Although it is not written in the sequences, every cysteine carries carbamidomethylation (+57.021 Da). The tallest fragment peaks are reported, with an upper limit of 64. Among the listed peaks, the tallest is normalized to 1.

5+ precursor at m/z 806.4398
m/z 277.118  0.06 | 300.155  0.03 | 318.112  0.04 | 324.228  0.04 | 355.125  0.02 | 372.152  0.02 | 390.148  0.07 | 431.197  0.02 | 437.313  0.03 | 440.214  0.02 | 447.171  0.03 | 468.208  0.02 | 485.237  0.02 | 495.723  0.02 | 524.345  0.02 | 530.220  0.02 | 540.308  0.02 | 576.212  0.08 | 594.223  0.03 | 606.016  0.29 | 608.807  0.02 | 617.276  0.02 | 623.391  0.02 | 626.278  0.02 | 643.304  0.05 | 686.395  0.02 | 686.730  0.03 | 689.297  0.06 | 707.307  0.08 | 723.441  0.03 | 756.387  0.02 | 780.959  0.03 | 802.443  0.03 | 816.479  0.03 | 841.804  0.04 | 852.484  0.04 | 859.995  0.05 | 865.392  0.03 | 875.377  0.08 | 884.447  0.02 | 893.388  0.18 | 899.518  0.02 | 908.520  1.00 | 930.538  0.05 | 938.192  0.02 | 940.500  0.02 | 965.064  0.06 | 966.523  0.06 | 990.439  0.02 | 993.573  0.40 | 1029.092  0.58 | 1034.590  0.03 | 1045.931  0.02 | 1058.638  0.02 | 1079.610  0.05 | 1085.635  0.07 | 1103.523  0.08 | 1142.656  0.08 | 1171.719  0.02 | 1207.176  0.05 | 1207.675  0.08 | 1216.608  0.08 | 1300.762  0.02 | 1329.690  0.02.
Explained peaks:
- y15++, 908.520
- y18++, 1029.092
- y17++, 993.573
- y15+++, 606.016
- b7+, 893.388
- b10+, 1216.608
- b9+, 1103.523
- y20++, 1142.656
- b7-H2O+, 875.377
- b6+, 707.307
- y32+++, 1207.675
- b5-H2O+, 576.212
- y19++, 1085.635
- b3-H2O+, 390.148
- b6-H2O+, 689.297
- b2+, 277.118
- y16++, 965.064
- y14++, 859.995
- y21++, 1207.176
- y7+, 930.538
- internal PLL, 324.228
- internal MGE, 318.112
- y18+++ isotope, 686.730
- a7+, 865.392
- b4-H2O+, 447.171
- y6+, 802.443
- internal PLLL, 437.313
- y12++, 780.959
- y13++, 816.479
- internal GEL, 300.155
- b5+, 594.223
- b11+, 1329.690
- y8+, 1058.638
- y18+++, 686.395
- y28+++, 1045.931
- y25+++, 938.192
- y15-H2O++, 899.518
- y9+, 1171.719
- internal MGEL, 431.197
- y10+, 1300.762
- internal QEN, 372.152
- b8+, 990.439
- internal PLLLS, 524.345
- internal QENI, 485.237
Assignment: EFMGELWPLLLSAQENIAGIPSAFLELKKEEIKQR [99%]
Modified residues: none
Precursor mass error: +3.3 ppm
Backbone bonds with an ion: 24 of 34
From protein: Serine/arginine repetitive matrix protein 1 (SRRM1, Q8IYB3)
Residues: 100-134
Protein's organism: Homo sapiens
Precursor neutral mass: 4027.163 Da

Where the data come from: Material from Homo sapiens was analysed. Recorded for this sample: strain: HEK293T; material: cells; treatment: control immunoprecipitation. The proteins had been digested by trypsin. MS2 fragmentation method: HCD.